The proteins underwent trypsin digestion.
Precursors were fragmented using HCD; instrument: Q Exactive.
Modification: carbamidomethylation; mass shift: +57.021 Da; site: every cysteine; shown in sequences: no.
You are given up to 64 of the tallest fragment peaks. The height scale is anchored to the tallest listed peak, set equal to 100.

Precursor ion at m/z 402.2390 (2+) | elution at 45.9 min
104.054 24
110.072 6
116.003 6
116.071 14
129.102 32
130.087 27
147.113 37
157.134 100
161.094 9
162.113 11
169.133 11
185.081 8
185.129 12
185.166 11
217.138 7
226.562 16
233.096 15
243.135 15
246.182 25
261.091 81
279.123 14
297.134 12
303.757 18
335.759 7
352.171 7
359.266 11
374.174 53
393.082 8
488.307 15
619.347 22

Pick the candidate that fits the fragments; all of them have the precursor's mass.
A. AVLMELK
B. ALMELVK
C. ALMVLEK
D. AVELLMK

Result: B, ALMELVK.

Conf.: near certain, 99%
Fragment ions:
mz,ion
157.134,a2
261.091,ME internal
374.174,LME internal
147.113,y1
129.102,y1-H2O
130.087,y1-NH3
246.182,y2
104.054,immonium M
619.347,y5
233.096,ME-CO internal
243.135,EL internal
488.307,y4
185.129,b2
359.266,y3